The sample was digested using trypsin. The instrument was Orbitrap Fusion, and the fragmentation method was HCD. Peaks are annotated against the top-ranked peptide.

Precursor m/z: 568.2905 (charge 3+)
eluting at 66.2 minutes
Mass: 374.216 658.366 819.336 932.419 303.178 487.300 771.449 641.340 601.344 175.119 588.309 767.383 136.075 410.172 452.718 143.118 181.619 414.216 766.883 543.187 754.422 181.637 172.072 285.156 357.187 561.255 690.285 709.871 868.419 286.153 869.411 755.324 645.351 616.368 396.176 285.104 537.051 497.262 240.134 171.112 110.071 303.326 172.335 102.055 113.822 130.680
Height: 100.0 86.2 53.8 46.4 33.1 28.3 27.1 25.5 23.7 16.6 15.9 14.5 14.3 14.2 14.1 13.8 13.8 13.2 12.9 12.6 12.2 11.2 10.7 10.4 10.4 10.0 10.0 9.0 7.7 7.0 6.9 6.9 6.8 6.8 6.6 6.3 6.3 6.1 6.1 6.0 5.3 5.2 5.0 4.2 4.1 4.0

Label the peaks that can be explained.
- y1 +R, 175.119
- y3 +GA, 303.178
- y4 +A, 374.216
- y5 +I, 487.300
- y6 +N, 601.344
- y7 +G, 658.366
- y8 +L, 771.449
- b3 +YIH, 414.216
- b4 +M(+15.99), 561.255
- b6 +EE, 819.336
- b6^2+, 410.172
- b7 +I, 932.419
- y3-NH3, 286.153
- y4-NH3, 357.187
- y7-NH3, 641.340
- y8-NH3, 754.422
- b7-CH4SO, 868.419
- int LG-CO, 143.118
- int LG, 171.112
- int GN, 172.072
- int HM(+15.99), 285.104
- int LGN, 285.156
- int HM(+15.99)EE, 543.187
- imm(E), 102.055
- imm(H), 110.071
- imm(Y), 136.075

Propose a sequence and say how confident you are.
YIHM(+15.99)EEILGNIAGAR (confidence 0.99)

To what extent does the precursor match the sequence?
The theoretical value, m/z 568.2909, yields a relative error of -0.7 ppm.

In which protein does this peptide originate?
Cell cycle control crn (Crooked neck) protein-like (Q8GTX9), residues 166 to 180; it is shared, with other genes numbering 4.

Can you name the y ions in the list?
y1, y3, y4, y5, y6, y7 and y8.

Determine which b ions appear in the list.
b3, b4, b6 and b7.